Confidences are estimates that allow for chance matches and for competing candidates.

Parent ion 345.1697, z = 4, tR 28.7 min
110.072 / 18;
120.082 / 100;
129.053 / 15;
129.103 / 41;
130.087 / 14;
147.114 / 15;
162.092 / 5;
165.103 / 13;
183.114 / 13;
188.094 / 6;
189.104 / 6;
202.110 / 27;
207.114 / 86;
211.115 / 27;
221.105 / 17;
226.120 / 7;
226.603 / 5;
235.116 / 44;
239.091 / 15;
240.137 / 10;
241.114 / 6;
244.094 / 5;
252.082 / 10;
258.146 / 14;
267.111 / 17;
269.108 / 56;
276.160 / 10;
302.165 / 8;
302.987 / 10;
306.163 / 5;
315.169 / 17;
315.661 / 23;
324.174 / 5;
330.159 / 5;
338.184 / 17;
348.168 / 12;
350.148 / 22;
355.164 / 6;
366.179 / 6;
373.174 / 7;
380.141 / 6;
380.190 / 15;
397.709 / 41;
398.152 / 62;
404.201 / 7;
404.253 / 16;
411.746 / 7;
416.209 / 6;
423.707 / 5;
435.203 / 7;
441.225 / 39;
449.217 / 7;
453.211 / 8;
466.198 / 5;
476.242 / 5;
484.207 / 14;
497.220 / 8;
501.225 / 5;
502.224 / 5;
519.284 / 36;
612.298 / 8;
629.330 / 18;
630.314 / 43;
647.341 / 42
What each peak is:
147.114: y1+ +K
276.160: y2+ +E
404.253: y3+ +K
519.284: y4+ +D
647.341: y5+ +Q
324.174: y5++
397.709: y6++ +F
441.225: y7++ +S
416.209: y10+++ +HEV
269.108: b2+ +MH
398.152: b3+ +E
497.220: b4+ +V
129.103: y1-H2O+
130.087: y1-NH3+
258.146: y2-H2O+
629.330: y5-H2O+
630.314: y5-NH3+
315.169: y5-H2O++
315.661: y5-NH3++
380.141: b3-H2O+
241.114: a2+
244.094: int. QD
267.111: int. HE
348.168: int. HEV-H2O
355.164: int. DKE-H2O
366.179: int. HEV
373.174: int. DKE
453.211: int. HEVS
110.072: Imm-H
120.082: Imm-F
Top hit: MHEVSFQDKEK
Probability: 99%
Other contenders: nothing close
Modified residues: none | Elemental formula: C59H92N16O20S | Bond coverage: 10 of 10 | Source protein: Kinesin heavy chain isoform 5C (KIF5C, O60282) | Position in protein: 677-687 | Order not shown by the fragments: none

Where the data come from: Sample origin: Homo sapiens. The digestion used trypsin. Fragmentation type: HCD.